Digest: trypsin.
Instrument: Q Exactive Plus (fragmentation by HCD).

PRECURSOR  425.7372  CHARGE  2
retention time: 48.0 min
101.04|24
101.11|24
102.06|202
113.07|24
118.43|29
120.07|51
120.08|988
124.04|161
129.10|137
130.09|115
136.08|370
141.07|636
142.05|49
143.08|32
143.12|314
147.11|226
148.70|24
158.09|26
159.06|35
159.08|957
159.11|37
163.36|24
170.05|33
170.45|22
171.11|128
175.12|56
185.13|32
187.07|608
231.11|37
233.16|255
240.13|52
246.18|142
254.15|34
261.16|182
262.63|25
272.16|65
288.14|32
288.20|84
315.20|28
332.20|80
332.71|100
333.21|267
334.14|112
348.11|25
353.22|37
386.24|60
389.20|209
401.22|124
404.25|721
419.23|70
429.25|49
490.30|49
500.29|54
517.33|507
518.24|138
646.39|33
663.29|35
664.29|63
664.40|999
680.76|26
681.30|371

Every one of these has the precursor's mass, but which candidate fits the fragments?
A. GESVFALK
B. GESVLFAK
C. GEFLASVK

C, peptide GEFLASVK. b and y ions matched in the spectrum: 4 for A, 4 for B and 9 for C.

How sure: 99%
Ion assignments:
- 102.06: imm. E
- 120.08: imm. F
- 129.10: y1-H2O+
- 130.09: y1-NH3+
- 147.11: y1+
- 159.08: a2+
- 185.13: int LA
- 187.07: b2+
- 233.16: int FL-CO
- 246.18: y2+
- 254.15: int LAS-H2O
- 261.16: int FL
- 272.16: int LAS
- 315.20: y3-H2O+
- 332.20: int FLA
- 332.71: y6++
- 333.21: y3+
- 334.14: b3+
- 386.24: y4-H2O+
- 404.25: y4+
- 419.23: int FLAS
- 517.33: y5+
- 646.39: y6-H2O+
- 664.40: y6+